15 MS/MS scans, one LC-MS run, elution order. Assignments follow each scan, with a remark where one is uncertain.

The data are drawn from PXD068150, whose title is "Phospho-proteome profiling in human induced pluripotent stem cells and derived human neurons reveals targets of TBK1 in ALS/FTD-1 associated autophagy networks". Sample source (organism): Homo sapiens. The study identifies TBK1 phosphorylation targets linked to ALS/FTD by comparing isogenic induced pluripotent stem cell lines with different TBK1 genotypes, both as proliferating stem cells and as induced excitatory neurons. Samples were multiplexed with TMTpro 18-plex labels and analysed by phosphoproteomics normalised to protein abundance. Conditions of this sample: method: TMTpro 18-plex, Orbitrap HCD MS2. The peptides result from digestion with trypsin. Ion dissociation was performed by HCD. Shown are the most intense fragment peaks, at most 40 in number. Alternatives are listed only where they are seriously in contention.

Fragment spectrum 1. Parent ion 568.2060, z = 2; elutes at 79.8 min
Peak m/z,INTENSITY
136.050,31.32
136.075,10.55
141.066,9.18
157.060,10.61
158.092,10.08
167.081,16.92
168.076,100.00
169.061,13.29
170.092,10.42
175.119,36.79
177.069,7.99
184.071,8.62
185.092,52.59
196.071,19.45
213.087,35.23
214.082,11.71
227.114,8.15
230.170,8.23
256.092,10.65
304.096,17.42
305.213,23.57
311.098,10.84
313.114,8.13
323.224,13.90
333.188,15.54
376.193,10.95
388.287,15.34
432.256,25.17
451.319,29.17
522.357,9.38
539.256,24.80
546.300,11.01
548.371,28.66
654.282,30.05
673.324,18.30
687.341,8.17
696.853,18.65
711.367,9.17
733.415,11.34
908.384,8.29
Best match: [+42.0106]-SGGS[+79.9663]ADYNSR [highly likely, 85%] / [+42.0106]-S[+79.9663]GGSADYNSR [less likely, 10%]
Mass error: -0.4 ppm
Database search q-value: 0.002
Identified fragments under the best match:
ion	m/z
Y immonium	136.08
y1-NH3	158.09
b2-H2O	169.06
y1	175.12
b4-H3PO4	313.11
y3	376.19
y4	539.26
y5	654.28
y9-H3PO4	908.38

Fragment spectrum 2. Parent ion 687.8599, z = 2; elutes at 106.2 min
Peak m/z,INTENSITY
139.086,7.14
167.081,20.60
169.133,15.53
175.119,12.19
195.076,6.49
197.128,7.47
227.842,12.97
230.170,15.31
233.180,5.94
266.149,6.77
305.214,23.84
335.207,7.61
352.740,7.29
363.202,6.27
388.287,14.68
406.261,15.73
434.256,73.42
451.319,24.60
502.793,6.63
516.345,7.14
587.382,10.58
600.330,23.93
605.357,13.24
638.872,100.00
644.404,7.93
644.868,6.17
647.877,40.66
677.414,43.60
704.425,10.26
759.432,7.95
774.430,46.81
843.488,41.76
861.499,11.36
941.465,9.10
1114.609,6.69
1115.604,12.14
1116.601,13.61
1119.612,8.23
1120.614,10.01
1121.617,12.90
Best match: none found

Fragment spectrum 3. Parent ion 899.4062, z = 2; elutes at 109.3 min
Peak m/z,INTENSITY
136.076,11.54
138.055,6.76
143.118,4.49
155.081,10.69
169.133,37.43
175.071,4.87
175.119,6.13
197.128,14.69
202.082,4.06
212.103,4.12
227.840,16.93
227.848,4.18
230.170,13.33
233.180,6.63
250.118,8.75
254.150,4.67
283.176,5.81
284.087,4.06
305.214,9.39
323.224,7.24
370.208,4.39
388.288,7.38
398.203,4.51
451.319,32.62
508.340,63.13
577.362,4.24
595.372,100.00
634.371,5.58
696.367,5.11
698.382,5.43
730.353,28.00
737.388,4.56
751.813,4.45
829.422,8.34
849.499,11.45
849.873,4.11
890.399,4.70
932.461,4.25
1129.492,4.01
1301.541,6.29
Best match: no peptide assigned

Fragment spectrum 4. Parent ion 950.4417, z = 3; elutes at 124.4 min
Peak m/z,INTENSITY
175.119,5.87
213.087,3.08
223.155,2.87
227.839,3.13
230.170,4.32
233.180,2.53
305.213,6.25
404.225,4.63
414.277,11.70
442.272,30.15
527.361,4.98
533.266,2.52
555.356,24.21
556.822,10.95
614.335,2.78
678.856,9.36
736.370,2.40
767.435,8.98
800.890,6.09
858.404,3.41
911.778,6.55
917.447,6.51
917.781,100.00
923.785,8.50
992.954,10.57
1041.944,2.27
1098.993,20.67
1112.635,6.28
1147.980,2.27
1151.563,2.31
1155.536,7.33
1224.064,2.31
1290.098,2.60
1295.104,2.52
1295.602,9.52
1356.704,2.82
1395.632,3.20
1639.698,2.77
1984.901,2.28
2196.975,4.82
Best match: no reliable match

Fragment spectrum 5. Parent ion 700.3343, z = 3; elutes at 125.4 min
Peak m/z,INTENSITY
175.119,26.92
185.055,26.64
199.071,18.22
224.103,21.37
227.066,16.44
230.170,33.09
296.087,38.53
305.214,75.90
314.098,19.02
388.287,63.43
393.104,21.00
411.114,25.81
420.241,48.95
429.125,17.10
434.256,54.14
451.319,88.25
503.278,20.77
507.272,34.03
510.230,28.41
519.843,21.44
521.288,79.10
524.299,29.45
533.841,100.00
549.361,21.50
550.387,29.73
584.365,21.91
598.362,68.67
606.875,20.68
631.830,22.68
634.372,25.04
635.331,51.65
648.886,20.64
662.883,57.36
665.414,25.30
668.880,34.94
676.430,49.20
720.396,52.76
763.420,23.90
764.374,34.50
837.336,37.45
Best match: [+304.2071]-IRLDETDDPDDYGDR [less likely, 30%] / none of these [more likely than not, 70%]
Identified fragments:
ion	m/z
y1	175.12
tag ion	305.21
y4	510.23
b8 2+	631.83
y7	837.34

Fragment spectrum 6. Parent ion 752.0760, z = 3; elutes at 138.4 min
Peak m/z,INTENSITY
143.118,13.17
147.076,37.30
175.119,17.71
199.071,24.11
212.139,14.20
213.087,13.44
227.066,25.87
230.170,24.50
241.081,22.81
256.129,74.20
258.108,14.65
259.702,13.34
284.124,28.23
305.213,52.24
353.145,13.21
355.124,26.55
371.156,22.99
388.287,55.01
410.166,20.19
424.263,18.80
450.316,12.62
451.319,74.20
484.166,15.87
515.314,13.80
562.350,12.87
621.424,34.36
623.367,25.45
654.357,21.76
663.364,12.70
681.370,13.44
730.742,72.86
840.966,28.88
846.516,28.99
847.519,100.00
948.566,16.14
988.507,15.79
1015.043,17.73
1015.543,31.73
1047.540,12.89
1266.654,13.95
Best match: not identified

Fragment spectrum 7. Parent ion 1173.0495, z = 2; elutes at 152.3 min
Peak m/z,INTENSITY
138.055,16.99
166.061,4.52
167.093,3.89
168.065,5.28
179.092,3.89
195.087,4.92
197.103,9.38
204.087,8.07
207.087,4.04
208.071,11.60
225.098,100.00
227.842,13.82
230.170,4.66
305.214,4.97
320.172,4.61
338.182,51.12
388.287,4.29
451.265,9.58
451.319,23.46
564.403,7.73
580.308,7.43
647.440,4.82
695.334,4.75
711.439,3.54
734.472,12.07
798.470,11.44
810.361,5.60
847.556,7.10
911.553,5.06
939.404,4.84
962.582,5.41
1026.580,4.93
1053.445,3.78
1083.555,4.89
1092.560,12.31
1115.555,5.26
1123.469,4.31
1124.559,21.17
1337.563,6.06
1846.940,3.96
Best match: no peptide assigned

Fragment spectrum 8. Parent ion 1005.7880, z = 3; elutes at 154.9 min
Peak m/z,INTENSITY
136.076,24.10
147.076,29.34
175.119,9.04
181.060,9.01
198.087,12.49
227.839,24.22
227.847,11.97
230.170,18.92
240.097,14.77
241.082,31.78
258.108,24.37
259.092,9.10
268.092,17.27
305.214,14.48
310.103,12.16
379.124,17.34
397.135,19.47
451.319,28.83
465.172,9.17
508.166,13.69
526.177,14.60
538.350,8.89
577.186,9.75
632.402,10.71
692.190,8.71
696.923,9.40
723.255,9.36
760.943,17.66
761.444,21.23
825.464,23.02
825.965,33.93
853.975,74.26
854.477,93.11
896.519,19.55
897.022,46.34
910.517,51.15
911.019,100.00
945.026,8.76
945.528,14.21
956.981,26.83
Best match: not identified

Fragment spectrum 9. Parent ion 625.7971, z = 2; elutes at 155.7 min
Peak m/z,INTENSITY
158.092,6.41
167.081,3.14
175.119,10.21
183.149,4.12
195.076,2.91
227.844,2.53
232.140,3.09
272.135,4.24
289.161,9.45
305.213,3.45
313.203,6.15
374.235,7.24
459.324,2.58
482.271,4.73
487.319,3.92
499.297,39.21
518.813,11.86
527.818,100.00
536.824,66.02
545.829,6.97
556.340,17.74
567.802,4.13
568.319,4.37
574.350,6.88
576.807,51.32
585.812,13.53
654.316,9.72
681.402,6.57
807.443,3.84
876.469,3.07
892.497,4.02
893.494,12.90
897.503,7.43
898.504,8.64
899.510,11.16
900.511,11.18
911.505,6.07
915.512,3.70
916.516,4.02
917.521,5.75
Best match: [+304.2071]-S[+79.9663]LS[+79.9663]PLGGR [almost certain, 98%]
Mass error: +0.2 ppm
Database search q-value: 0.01
Identified fragments:
ion	m/z
y1-NH3	158.09
y1	175.12
y2	232.14
y3-NH3	272.14
y3	289.16
tag ion	305.21
y5-NH3	482.27
b2-H3PO4	487.32
y5	499.30
y6-H3PO4	568.32
precursor-H3PO4 2+	576.81
b3-H3PO4	654.32
y7-H3PO4	681.40

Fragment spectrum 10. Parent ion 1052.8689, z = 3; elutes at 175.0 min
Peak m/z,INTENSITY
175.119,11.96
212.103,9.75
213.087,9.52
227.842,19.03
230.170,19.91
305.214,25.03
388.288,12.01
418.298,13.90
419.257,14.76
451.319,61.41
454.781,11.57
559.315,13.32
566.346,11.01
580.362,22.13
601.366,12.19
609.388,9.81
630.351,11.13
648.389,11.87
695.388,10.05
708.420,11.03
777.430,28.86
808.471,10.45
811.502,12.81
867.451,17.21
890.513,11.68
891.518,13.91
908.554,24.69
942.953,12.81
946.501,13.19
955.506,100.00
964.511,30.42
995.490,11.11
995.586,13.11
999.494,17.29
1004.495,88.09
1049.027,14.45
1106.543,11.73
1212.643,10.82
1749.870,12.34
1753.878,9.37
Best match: [+304.2071]-QAFTDVATGSLGQGLGAAC[+57.0215]GM[+15.9949]AYTGK[+304.2071] [about even, 55%] / none of these [about even, 45%]
Identified fragments:
ion	m/z
tag ion	305.21
y1	451.32
y3	609.39
b5	867.45

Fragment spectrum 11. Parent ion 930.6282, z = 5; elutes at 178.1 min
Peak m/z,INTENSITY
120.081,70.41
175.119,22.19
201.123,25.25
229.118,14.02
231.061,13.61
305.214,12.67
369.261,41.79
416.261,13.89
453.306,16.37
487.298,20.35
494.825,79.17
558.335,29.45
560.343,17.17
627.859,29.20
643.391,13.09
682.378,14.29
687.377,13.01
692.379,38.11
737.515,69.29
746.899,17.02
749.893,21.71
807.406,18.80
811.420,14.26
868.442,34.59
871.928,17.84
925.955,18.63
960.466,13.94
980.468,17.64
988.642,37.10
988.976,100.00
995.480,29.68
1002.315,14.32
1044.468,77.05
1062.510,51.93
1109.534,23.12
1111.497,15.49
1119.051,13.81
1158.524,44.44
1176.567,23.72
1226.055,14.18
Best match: no peptide assigned

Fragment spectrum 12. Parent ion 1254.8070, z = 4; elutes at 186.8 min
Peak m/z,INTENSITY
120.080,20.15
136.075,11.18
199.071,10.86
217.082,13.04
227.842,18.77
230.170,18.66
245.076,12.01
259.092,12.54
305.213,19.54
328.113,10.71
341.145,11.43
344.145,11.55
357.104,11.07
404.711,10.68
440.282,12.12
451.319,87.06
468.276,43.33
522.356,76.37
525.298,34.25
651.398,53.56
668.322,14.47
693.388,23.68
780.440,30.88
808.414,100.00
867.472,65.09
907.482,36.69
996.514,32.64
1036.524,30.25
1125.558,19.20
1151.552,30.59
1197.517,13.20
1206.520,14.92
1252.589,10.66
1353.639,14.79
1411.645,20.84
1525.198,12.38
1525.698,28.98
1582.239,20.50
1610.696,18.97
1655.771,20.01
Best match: none found

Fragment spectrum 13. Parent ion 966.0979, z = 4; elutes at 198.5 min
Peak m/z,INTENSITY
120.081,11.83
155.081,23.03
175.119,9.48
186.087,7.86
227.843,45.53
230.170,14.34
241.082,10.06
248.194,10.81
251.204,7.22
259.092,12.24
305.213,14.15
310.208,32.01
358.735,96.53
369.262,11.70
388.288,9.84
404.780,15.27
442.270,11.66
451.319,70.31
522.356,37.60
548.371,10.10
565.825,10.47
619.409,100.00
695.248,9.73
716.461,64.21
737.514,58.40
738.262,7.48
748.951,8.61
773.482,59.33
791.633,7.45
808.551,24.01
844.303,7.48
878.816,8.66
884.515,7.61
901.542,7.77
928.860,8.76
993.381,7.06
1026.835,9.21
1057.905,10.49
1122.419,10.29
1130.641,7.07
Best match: not identified

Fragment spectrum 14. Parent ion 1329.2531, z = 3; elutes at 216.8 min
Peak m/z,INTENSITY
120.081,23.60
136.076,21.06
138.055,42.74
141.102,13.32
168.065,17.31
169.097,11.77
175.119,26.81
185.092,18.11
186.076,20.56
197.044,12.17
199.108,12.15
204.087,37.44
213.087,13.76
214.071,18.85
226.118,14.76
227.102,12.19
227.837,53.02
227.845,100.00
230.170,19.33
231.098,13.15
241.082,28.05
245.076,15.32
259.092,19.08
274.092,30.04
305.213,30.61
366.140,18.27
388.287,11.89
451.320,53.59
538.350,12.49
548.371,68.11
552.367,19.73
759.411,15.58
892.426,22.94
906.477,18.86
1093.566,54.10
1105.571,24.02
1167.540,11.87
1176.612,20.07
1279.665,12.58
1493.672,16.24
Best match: not identified

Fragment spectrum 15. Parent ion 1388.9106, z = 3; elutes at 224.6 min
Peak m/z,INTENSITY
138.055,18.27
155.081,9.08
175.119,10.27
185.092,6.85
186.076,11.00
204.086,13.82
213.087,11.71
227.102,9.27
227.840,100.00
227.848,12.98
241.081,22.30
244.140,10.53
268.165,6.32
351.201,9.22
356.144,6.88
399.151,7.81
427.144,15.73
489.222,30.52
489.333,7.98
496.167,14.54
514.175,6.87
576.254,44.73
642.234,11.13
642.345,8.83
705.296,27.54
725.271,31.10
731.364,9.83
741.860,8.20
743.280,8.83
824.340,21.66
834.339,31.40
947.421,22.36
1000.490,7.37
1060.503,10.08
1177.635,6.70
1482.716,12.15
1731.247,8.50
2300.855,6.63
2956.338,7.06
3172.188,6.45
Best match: unknown